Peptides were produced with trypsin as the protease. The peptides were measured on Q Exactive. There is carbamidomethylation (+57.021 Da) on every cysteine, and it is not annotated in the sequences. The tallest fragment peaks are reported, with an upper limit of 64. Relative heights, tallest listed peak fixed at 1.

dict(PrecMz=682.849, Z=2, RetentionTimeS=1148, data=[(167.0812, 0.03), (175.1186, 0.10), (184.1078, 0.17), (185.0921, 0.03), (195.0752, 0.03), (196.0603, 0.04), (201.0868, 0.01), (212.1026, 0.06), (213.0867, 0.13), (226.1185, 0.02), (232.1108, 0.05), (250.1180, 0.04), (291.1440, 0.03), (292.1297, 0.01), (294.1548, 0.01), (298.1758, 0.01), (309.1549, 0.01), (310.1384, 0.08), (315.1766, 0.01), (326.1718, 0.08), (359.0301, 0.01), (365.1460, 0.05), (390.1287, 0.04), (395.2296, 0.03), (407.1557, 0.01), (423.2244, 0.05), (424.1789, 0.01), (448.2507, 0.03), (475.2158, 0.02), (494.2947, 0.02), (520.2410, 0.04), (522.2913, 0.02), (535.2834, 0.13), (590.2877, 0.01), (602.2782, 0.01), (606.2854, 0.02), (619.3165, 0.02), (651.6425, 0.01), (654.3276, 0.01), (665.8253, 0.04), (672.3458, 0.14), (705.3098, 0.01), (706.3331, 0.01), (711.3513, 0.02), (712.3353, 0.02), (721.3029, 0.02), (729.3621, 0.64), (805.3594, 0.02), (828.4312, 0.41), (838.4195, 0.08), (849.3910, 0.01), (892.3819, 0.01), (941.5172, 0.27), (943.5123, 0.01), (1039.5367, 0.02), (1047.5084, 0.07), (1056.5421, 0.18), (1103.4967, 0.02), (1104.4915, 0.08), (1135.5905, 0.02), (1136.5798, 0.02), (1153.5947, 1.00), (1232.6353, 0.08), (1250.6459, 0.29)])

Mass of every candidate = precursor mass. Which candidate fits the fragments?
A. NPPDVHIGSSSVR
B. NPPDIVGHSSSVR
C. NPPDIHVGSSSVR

Choice B, NPPDIVGHSSSVR. Matched b and y ions stand at 10 for A, 13 for B and 11 for C.

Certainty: 0.99
Labelled peaks: y1+ = 175.12, a2+ = 184.11, internal PD-CO = 185.09, b2-NH3+ = 195.08, b2+ = 212.10, internal PD = 213.09, b3-H2O+ = 291.14, b3-NH3+ = 292.13, internal VGH = 294.15, b3+ = 309.15, internal PPD = 310.14, internal PDI = 326.17, b4-NH3+ = 407.16, internal PPDI = 423.22, b4+ = 424.18, y4+ = 448.25, b5-NH3+ = 520.24, internal PPDIV = 522.29, y5+ = 535.28, internal PDIVGH = 619.32, y6-H2O+ = 654.33, y6+ = 672.35, y7-H2O+ = 711.35, y7-NH3+ = 712.34, y7+ = 729.36, y8+ = 828.43, y9+ = 941.52, y10+ = 1056.54, y11-H2O+ = 1135.59, y11+ = 1153.59, y12-H2O+ = 1232.64, y12+ = 1250.65